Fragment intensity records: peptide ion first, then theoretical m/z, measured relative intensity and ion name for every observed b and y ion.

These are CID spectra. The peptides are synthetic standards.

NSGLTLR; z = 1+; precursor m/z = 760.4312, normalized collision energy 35
<peaks>
- 259.104 / 585 [b3]
- 288.203 / 293 [y2]
- 372.188 / 999 [b4]
- 389.251 / 161 [y3]
- 473.235 / 656 [b5]
- 502.335 / 182 [y4]
- 559.356 / 626 [y5]
- 586.320 / 494 [b6]
- 646.388 / 636 [y6]
</peaks>

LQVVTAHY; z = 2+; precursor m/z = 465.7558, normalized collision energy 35
<peaks>
- 182.081 / 20 [y1]
- 242.150 / 549 [b2]
- 319.140 / 30 [y2]
- 341.218 / 220 [b3]
- 375.219 / 60 [b7++]
- 390.177 / 40 [y3]
- 409.214 / 40 [y7++]
- 440.287 / 60 [b4]
- 491.225 / 140 [y4]
- 541.334 / 10 [b5]
- 590.293 / 390 [y5]
- 689.362 / 999 [y6]
- 749.430 / 20 [b7]
- 817.420 / 20 [y7]
</peaks>

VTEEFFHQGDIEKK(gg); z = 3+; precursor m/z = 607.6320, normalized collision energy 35
<peaks>
- 201.123 / 70 [b2]
- 261.156 / 40 [y1]
- 316.192 / 10 [y4++]
- 389.251 / 30 [y2]
- 459.209 / 40 [b4]
- 466.246 / 30 [y7++]
- 509.735 / 20 [b8++]
- 518.293 / 70 [y3]
- 534.775 / 230 [y8++]
- 538.246 / 20 [b9++]
- 595.759 / 200 [b10++]
- 631.377 / 80 [y4]
- 652.301 / 30 [b11++]
- 681.844 / 180 [y10++]
- 716.823 / 20 [b12++]
- 746.404 / 450 [y5]
- 753.345 / 30 [b6]
- 780.870 / 20 [b13++]
- 803.426 / 80 [y6]
- 810.886 / 999 [y12++]
- 861.410 / 320 [y13++]
- 890.404 / 10 [b7]
- 931.484 / 20 [y7]
- 1068.543 / 10 [y8]
- 1190.511 / 10 [b10]
</peaks>

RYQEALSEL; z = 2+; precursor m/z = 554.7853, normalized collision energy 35
<peaks>
- 261.145 / 110 [y2]
- 348.177 / 490 [y3]
- 381.201 / 140 [b6++]
- 424.717 / 130 [b7++]
- 448.230 / 50 [b3]
- 461.261 / 140 [y4]
- 489.238 / 490 [b8++]
- 532.298 / 170 [y5]
- 577.273 / 50 [b4]
- 648.310 / 180 [b5]
- 661.340 / 20 [y6]
- 761.394 / 999 [b6]
- 848.426 / 360 [b7]
- 977.469 / 270 [b8]
</peaks>

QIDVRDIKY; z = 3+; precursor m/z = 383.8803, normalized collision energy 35
<peaks>
- 182.081 / 50 [y1]
- 242.150 / 10 [b2]
- 269.647 / 10 [y4++]
- 347.698 / 100 [y5++]
- 357.177 / 60 [b3]
- 397.232 / 999 [y6++]
- 423.260 / 50 [y3]
- 454.745 / 190 [y7++]
- 484.780 / 40 [b8++]
- 538.287 / 10 [y4]
- 612.346 / 10 [b5]
</peaks>

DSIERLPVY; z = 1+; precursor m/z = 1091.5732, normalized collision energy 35
<peaks>
- 378.202 / 20 [y3]
- 601.294 / 130 [b5]
- 647.388 / 140 [y5]
- 714.378 / 70 [b6]
- 776.430 / 10 [y6]
- 811.431 / 40 [b7]
- 889.514 / 20 [y7]
- 910.499 / 350 [b8]
- 976.546 / 999 [y8]
</peaks>

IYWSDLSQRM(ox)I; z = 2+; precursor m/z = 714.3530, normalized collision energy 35
<peaks>
- 277.155 / 120 [b2]
- 279.137 / 60 [y2]
- 435.238 / 230 [y3]
- 463.234 / 100 [b3]
- 550.266 / 80 [b4]
- 563.297 / 260 [y4]
- 575.288 / 200 [b9++]
- 576.279 / 849 [y9++]
- 648.806 / 999 [b10++]
- 650.329 / 639 [y5]
- 657.811 / 160 [y10++]
- 665.293 / 160 [b5]
- 763.413 / 250 [y6]
- 778.377 / 240 [b6]
- 865.409 / 60 [b7]
- 878.440 / 250 [y7]
- 965.472 / 410 [y8]
- 993.468 / 100 [b8]
- 1149.569 / 180 [b9]
- 1151.551 / 340 [y9]
- 1296.604 / 20 [b10]
- 1314.615 / 10 [y10]
</peaks>

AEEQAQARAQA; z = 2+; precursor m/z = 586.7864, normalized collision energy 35
<peaks>
- 201.087 / 60 [b2]
- 218.114 / 30 [y2]
- 289.151 / 60 [y3]
- 330.130 / 40 [b3]
- 442.715 / 60 [b8++]
- 445.252 / 230 [y4]
- 458.188 / 50 [b4]
- 478.233 / 120 [b9++]
- 486.746 / 260 [y9++]
- 516.289 / 260 [y5]
- 529.225 / 150 [b5]
- 542.263 / 999 [b10++]
- 551.268 / 20 [y10++]
- 644.347 / 180 [y6]
- 657.284 / 120 [b6]
- 715.385 / 130 [y7]
- 728.321 / 130 [b7]
- 843.443 / 60 [y8]
- 884.422 / 210 [b8]
- 955.459 / 160 [b9]
- 972.486 / 30 [y9]
</peaks>

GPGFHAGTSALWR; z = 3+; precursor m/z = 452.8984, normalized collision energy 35
<peaks>
- 155.081 / 70 [b2]
- 175.119 / 30 [y1]
- 212.103 / 10 [b3]
- 237.645 / 110 [y3++]
- 273.163 / 40 [y4++]
- 284.137 / 30 [b6++]
- 312.648 / 20 [b7++]
- 316.679 / 70 [y5++]
- 361.198 / 450 [y2]
- 363.172 / 40 [b8++]
- 367.203 / 20 [y6++]
- 395.714 / 10 [y7++]
- 406.688 / 80 [b9++]
- 431.233 / 10 [y8++]
- 442.206 / 180 [b10++]
- 474.282 / 500 [y3]
- 496.230 / 60 [b5]
- 498.749 / 120 [b11++]
- 499.762 / 70 [y9++]
- 545.319 / 220 [y4]
- 567.267 / 20 [b6]
- 573.296 / 40 [y10++]
- 591.788 / 10 [b12++]
- 601.807 / 999 [y11++]
- 624.289 / 20 [b7]
- 632.352 / 120 [y5]
- 650.333 / 10 [y12++]
- 725.337 / 80 [b8]
- 733.399 / 20 [y6]
- 790.421 / 30 [y7]
- 812.369 / 40 [b9]
- 861.458 / 20 [y8]
- 883.406 / 60 [b10]
</peaks>

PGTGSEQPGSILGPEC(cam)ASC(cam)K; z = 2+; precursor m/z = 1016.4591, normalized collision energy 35
<peaks>
- 307.143 / 20 [y2]
- 394.175 / 40 [y3]
- 400.183 / 20 [b5]
- 465.213 / 50 [y4]
- 529.225 / 40 [b6]
- 625.243 / 110 [y5]
- 639.794 / 150 [y12++]
- 657.284 / 210 [b7]
- 688.321 / 20 [y13++]
- 754.337 / 20 [b8]
- 811.358 / 20 [b9]
- 851.339 / 220 [y7]
- 898.390 / 40 [b10]
- 908.360 / 719 [y8]
- 967.933 / 30 [y19++]
- 1021.444 / 30 [y9]
- 1124.558 / 280 [b12]
- 1134.528 / 120 [y10]
- 1181.580 / 70 [b13]
- 1221.560 / 70 [y11]
- 1278.632 / 70 [b14]
- 1375.634 / 999 [y13]
- 1407.675 / 60 [b15]
- 1503.693 / 60 [y14]
- 1567.706 / 20 [b16]
- 1632.736 / 40 [y15]
- 1638.743 / 20 [b17]
</peaks>

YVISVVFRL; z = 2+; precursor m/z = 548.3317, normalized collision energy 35
<peaks>
- 263.139 / 559 [b2]
- 288.203 / 110 [y2]
- 376.223 / 200 [b3]
- 417.266 / 210 [y7++]
- 435.271 / 370 [y3]
- 463.255 / 100 [b4]
- 482.784 / 899 [b8++]
- 534.340 / 919 [y4]
- 562.324 / 150 [b5]
- 633.408 / 220 [y5]
- 661.392 / 120 [b6]
- 720.440 / 629 [y6]
- 808.460 / 40 [b7]
- 833.524 / 999 [y7]
- 932.593 / 10 [y8]
- 964.561 / 140 [b8]
</peaks>

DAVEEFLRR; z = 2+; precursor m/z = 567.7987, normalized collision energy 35
<peaks>
- 175.119 / 50 [y1]
- 187.071 / 20 [b2]
- 286.140 / 30 [b3]
- 296.190 / 50 [y4++]
- 360.711 / 140 [y5++]
- 425.233 / 20 [y6++]
- 444.304 / 10 [y3]
- 474.767 / 40 [y7++]
- 510.285 / 999 [y8++]
- 544.225 / 10 [b5]
- 591.373 / 40 [y4]
- 720.415 / 20 [y5]
- 849.458 / 10 [y6]
- 960.479 / 110 [b8]
</peaks>

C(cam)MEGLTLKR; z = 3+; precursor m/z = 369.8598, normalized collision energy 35
<peaks>
- 152.111 / 11 [y2++]
- 175.119 / 264 [y1]
- 208.653 / 34 [y3++]
- 259.176 / 172 [y4++]
- 292.078 / 126 [b2]
- 303.214 / 103 [y2]
- 315.719 / 34 [y5++]
- 344.229 / 620 [y6++]
- 408.751 / 999 [y7++]
- 416.298 / 138 [y3]
- 421.121 / 46 [b3]
- 467.230 / 23 [b8++]
- 474.271 / 356 [y8++]
- 478.142 / 34 [b4]
- 517.346 / 115 [y4]
- 591.227 / 23 [b5]
- 687.451 / 11 [y6]
</peaks>